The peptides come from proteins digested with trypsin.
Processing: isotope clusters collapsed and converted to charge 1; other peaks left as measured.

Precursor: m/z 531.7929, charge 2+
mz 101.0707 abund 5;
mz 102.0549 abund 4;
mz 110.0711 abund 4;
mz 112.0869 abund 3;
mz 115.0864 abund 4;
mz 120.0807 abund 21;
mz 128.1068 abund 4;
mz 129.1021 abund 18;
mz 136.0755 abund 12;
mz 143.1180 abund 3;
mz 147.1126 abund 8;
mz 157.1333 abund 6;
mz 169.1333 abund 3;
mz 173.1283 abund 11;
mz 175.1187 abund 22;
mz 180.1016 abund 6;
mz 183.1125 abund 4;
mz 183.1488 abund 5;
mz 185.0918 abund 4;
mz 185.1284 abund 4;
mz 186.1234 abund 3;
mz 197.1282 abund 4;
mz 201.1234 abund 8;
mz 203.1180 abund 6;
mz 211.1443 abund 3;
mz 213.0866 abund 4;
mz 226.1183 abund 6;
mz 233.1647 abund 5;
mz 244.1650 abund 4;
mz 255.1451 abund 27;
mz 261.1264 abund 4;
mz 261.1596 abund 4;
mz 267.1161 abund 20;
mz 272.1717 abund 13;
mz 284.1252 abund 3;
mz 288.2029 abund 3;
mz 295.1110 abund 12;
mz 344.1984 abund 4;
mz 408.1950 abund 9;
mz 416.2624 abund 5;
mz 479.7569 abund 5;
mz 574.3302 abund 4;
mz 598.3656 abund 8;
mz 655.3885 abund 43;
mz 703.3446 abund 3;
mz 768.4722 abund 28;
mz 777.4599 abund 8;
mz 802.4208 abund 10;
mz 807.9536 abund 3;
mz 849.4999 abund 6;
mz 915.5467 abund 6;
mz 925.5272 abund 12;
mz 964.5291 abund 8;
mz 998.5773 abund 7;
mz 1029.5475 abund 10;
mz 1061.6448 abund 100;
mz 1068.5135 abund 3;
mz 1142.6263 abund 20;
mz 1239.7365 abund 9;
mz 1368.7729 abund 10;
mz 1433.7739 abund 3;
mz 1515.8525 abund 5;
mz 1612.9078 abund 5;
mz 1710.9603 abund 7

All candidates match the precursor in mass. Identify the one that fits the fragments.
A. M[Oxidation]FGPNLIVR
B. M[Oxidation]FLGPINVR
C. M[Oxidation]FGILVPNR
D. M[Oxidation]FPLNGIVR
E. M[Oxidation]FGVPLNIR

Final answer: B, M[Oxidation]FLGPINVR. Totals of matched b and y ions: 4 for A, 7 for B, 5 for C, 4 for D and 5 for E.

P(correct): 99%
Fragment matches: y1 175.12, y5 598.37, y6 655.39, y7 768.47, y8 915.55, b2 295.11, b3 408.20, b3-CH4SO 344.20, a2 267.12, immonium R-NH3 112.09, immonium F 120.08